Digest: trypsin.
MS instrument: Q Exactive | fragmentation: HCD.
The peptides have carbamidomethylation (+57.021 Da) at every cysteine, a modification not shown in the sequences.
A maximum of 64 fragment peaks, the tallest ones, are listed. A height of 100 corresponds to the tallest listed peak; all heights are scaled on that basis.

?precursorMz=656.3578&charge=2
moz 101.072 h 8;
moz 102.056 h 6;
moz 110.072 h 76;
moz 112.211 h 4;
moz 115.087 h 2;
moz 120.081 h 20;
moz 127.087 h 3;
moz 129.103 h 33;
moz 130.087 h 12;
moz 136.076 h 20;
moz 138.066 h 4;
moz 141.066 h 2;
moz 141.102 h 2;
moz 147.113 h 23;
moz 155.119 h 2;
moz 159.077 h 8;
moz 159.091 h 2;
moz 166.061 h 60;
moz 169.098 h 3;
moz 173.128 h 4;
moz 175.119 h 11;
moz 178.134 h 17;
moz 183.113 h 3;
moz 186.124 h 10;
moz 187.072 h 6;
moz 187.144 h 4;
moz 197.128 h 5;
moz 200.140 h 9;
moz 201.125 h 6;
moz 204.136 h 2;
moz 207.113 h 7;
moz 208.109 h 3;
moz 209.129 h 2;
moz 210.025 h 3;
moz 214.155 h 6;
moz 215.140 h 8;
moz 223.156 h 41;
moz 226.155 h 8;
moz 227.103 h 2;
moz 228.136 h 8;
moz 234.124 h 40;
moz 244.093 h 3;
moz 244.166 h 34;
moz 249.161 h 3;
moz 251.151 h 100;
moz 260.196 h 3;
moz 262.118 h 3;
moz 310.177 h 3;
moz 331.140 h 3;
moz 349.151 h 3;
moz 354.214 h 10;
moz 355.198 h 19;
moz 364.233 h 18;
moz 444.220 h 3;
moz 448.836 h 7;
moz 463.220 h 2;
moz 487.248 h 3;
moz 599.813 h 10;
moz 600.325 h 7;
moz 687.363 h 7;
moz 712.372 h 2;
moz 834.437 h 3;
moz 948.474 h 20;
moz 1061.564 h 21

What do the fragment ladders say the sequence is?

Precursor (2+) at m/z 656.3578: neutral mass 1310.701 Da.

Start at 19.018 (water plus a proton) and follow the y series from the C-terminus:
y1 147.113: +128.095 = K
y2 244.166: +97.053 = P
y4 487.248: +243.082 = maybe D + Q, or E + N, or G + W; order not shown
y5 600.325: +113.077 = L/I
y6 687.363: +87.038 = S
y7 834.437: +147.074 = F
y8 948.474: +114.037 = N
y9 1061.564: +113.090 = L/I
Intact peptide (MH+) less the final y ion: 250.14 = maybe H + L/I; order not shown

b ladder, starting at 1.007 for a proton, read from the N-terminus:
b2 251.151: +250.144 = maybe H + L/I; order not shown
b3 364.233: +113.082 = L/I
b? 712.372: +348.139 = an open gap

From these steps alone: {250.144}LNFSL{243.082}PK. L is written for L/I.

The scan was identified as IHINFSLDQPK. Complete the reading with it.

The gap of 250.144 is IH, calculated 250.143.
The gap of 243.082 is DQ, calculated 243.086.
The peptide's calculated mass is 1310.698 Da.

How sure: very high, 99%
Matched peaks: 101.072 is immonium Q; 110.072 is immonium H; 120.081 is immonium F; 129.103 is y1-H2O+; 130.087 is y1-NH3+; 147.113 is y1+; 173.128 is int(SL-CO); 183.113 is int(SL-H2O); 200.140 is int(IN-CO); 201.125 is int(SL); 223.156 is a2+; 226.155 is y2-H2O+; 228.136 is int(IN); 234.124 is int(NF-CO); 244.093 is int(DQ); 244.166 is y2+; 251.151 is b2+; 262.118 is int(NF); 331.140 is int(NFS-H2O); 349.151 is int(NFS); 354.214 is y3-H2O+; 355.198 is y3-NH3+; 364.233 is b3+; 463.220 is int(FSLD); 487.248 is y4+; 599.813 is y10++; 600.325 is y5+; 687.363 is y6+; 712.372 is b6+; 834.437 is y7+; 948.474 is y8+; 1061.564 is y9+